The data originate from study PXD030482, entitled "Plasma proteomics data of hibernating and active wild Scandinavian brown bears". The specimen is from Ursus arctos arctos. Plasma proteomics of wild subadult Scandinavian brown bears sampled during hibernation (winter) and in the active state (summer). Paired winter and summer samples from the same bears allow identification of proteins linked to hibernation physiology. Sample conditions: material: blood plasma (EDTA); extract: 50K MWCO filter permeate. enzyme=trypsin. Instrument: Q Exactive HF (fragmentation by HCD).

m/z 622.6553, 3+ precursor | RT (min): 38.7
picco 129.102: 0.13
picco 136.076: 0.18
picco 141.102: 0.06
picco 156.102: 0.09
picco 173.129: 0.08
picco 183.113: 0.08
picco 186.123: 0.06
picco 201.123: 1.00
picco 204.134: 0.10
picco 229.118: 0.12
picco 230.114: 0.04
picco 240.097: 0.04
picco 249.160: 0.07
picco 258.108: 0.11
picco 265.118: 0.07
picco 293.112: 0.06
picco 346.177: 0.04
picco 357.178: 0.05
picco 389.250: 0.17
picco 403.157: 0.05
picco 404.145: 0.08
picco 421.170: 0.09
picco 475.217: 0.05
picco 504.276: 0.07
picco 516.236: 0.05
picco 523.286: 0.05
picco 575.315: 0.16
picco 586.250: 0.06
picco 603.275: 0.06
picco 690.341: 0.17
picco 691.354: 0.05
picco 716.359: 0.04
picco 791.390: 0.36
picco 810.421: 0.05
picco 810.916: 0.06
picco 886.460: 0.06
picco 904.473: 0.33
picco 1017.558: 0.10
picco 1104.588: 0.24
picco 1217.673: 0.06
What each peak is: y2 +GK 204.134, y4 +GK 389.250, y5 +D 504.276, y6 +A 575.315, y7 +D 690.341, y8 +T 791.390, y9 +L 904.473, y10 +I 1017.558, y11 +S 1104.588, y12 +L 1217.673, b2 +DI 229.118, b3 +Q 357.178, y1-H2O 129.102, y2-H2O 186.123, y9-H2O 886.460, y15-H2O++ 810.421, y15-NH3++ 810.916, a2 201.123, QE-CO internal 230.114, QE-H2O internal 240.097, QE internal 258.108, EY-CO internal 265.118, EY internal 293.112, QEY internal 421.170, immonium Y 136.076
Sequences that fit:
1) DIQEYLSILTDADGKGK 99%
Modifications: none
Mass error: +1.2 ppm
Share of listed intensity explained: 81%
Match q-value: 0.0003
Observed mass: 1864.944 Da
Stretches of unproven order: D1-I2, E4-Y5, G14-K15, G16-K17